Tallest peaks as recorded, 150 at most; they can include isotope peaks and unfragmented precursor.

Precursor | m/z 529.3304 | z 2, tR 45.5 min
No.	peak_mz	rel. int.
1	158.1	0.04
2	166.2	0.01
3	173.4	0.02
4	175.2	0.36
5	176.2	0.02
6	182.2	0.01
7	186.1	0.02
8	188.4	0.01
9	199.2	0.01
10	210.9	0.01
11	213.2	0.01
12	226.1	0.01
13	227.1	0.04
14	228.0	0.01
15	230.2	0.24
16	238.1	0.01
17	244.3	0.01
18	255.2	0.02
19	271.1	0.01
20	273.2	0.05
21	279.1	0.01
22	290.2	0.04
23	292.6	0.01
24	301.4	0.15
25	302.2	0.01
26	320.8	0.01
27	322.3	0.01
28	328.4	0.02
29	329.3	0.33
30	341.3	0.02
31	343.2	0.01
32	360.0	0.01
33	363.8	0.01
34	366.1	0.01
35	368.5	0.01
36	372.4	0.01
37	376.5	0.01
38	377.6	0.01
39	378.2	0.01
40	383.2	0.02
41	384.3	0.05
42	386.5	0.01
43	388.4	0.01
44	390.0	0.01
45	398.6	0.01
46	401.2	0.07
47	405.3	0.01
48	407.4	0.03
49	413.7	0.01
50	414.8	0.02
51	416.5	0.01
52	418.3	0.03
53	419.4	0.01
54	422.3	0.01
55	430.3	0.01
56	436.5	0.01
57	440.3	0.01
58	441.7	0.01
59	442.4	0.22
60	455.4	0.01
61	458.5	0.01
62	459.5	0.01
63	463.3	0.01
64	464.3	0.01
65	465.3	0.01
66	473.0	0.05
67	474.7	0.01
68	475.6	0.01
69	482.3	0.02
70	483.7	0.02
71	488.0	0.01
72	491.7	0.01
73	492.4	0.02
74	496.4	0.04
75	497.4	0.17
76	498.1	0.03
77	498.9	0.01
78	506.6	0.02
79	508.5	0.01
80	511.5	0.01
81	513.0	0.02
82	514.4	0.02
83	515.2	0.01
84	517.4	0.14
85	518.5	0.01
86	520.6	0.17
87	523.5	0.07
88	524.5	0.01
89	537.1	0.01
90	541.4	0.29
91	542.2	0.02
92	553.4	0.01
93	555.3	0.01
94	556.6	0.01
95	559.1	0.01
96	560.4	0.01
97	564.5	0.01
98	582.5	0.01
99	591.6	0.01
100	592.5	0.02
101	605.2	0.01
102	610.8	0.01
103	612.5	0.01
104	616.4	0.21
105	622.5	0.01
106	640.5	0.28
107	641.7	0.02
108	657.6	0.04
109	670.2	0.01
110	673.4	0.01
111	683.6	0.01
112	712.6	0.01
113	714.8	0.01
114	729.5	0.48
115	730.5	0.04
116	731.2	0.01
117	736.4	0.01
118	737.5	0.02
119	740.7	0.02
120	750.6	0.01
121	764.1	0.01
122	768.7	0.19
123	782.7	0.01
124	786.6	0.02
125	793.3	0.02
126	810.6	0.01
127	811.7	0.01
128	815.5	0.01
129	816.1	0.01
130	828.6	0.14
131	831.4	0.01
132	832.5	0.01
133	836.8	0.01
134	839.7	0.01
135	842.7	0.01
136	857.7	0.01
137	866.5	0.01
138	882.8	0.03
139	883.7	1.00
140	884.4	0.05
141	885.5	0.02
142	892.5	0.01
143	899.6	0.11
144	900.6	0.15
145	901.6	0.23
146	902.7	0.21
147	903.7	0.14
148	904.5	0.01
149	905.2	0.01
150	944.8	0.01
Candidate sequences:
#1 (tmt)-VLVVQDR, confident, 99%
Molecular formula: C44[13C]4H85N12[15N]O13
Matched intensity: 60%
Bond coverage: 6 of 6
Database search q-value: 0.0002
Protein: Nucleoside diphosphate-linked moiety X motif 6 (Nudt6, Q8CH40)
Protein positions: 155-161
Taxon: Mus musculus
Measured neutral mass: 1056.646 Da
Assignments: 883.7 is b6 | 729.5 is y6 | 175.2 is y1 | 329.3 is b1 | 541.4 is b3 | 640.5 is b4 | 442.4 is b2 | 616.4 is y5 | 768.7 is b5 | 520.6 is p-H2O^2+ | 301.4 is a1 | 517.4 is y4 | 401.2 is y3-NH3 | 523.5 is b3-H2O | 273.2 is y2-NH3 | 290.2 is y2 | 730.5 is y6 13C | 158.1 is y1-NH3 | 418.3 is y3 | 641.7 is b4 13C | 419.4 is y3 13C | 518.5 is y4 13C | 524.5 is b3-H2O 13C

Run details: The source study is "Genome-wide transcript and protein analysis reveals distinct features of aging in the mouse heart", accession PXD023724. Derived from Mus musculus. Cross-sectional aging study of hearts from genetically diverse Diversity Outbred mice at 6, 12 and 18 months of age, combining transcriptome and TMT proteome data to find age-related changes and genetic loci modulating them. Ten mice of mixed age and sex were labelled per TMT 10-plex batch, and each batch was fractionated. Conditions of this sample: strain: Diversity Outbred; material: heart; mixed in run: 10 mice of ages 6, 12 and 18 months, both sexes. The peptides come from proteins digested with trypsin. Instrument: Orbitrap Fusion, CID. Expect fragment mass errors of up to 0.5 m/z.